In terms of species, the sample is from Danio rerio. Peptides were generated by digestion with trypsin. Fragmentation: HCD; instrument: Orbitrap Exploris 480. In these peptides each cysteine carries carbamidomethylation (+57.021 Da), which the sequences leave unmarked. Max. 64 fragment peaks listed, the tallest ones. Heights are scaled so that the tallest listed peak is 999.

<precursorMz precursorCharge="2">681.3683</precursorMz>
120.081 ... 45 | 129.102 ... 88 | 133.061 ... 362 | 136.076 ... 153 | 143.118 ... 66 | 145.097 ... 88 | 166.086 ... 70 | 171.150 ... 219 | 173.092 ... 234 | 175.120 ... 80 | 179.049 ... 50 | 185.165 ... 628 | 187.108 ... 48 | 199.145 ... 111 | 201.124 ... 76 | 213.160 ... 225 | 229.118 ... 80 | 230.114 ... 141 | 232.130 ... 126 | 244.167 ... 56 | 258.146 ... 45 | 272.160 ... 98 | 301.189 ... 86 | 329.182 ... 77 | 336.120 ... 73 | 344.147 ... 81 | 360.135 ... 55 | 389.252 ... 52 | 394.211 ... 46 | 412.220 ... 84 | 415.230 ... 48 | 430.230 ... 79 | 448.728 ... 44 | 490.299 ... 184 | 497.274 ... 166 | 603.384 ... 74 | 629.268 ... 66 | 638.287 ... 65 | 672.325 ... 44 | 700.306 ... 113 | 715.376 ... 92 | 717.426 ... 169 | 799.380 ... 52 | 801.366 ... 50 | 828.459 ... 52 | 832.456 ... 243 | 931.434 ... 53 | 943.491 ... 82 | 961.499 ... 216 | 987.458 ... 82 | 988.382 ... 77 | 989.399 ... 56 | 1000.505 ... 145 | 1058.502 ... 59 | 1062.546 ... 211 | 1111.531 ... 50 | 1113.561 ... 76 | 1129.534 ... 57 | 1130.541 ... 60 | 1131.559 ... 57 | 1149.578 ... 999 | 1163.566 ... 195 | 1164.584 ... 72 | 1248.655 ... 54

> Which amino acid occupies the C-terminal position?
That is arginine (R).

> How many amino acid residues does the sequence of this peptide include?
12 residues in total.

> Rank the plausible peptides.
  LVSTEDNITTIR	confident

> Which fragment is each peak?
175.120 y1 | 185.165 a2 | 187.108 VS internal | 213.160 b2 | 329.182 NIT internal | 389.252 y3 | 430.230 NITT internal | 490.299 y4 | 603.384 y5 | 717.426 y6 | 832.456 y7 | 943.491 y8-H2O | 961.499 y8 | 1062.546 y9 | 1131.559 y10-H2O | 1149.578 y10 | 1248.655 y11

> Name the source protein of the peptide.
Enoyl-CoA delta isomerase 2 (eci2, A0A8M1N0S4), residues 141 to 152.

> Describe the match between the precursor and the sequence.
The calculated m/z equals 681.3672; accordingly, the error equals +1.6 ppm.